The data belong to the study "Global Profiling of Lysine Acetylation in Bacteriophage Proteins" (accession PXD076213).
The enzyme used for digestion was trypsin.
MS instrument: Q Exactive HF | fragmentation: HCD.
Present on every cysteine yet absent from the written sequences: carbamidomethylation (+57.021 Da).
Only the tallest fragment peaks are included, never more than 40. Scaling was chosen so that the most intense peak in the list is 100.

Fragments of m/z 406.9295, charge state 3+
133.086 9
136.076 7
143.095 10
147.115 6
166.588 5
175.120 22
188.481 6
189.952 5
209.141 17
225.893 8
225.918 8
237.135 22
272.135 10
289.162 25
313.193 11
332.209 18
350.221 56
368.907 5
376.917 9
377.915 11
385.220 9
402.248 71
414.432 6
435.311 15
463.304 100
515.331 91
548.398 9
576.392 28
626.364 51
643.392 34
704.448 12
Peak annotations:
m/z 175.120: y(1) +R
m/z 289.162: y(2) +N
m/z 402.248: y(3) +L
m/z 515.331: y(4) +L
m/z 643.392: y(5) +Q
m/z 237.135: b(2) +HV
m/z 350.221: b(3) +L
m/z 463.304: b(4) +L
m/z 576.392: b(5) +L
m/z 704.448: b(6) +Q
m/z 272.135: y(2)-NH3
m/z 385.220: y(3)-NH3
m/z 626.364: y(5)-NH3
m/z 332.209: b(3)-H2O
m/z 209.141: a(2)
m/z 435.311: a(4)
m/z 548.398: a(5)
First choice: HVLLLQLLNR
Confidence in the match: 99%
Modified residues: none | Theoretical neutral mass: 1217.7608 Da | Matched intensity: 85% | Cleavages seen: 8 of 9 | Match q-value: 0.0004 | Measured neutral mass: 1217.767 Da | Order not shown by the fragments: H1-V2